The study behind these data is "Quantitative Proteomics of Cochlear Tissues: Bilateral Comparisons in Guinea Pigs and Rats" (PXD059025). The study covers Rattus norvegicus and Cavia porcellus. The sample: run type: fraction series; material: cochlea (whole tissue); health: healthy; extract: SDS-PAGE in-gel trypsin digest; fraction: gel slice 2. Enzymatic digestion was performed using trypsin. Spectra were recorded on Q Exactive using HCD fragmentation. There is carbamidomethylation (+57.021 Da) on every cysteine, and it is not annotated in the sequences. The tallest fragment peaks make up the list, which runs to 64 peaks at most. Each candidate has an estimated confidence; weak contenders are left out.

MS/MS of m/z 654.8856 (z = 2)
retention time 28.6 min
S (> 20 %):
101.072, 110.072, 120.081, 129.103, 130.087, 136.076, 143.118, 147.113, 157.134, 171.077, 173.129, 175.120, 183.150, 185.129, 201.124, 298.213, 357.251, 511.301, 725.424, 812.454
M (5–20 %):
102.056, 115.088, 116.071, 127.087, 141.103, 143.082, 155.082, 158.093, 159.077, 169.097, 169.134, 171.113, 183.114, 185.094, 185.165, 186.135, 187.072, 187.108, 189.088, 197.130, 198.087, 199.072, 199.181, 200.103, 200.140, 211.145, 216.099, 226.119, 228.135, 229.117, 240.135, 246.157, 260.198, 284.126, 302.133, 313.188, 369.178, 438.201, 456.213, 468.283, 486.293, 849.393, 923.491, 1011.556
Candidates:
- AILAQSPAAEPLK [confident, 99%]
Mods: none | Error: +9.0 ppm | Intensity explained: 49% | Bond coverage: 8 of 12 | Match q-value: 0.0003 | Source protein: Laminin subunit beta-1 (LAMB1, A0A286X8W2) | Position in protein: 1238-1250 | Species: Cavia porcellus | Residues whose order the peaks leave open: A1-I2, A4-Q5, P7-A9
Fragment assignments: b2 185.129 | a2 157.134 | y1-H2O 129.103 | y3 357.251 | y1 147.113 | y7 725.424 | imm. Q 101.072 | b3 298.213 | y1-NH3 130.087 | y8 812.454 | internal-PAAE 369.178 | y4-H2O 468.283 | internal-PAA 240.135 | imm. E 102.056 | internal-LAQ 313.188 | y10 1011.556 | y2 260.198 | y9-NH3 923.491 | y4 486.293 | b2 iso1 186.135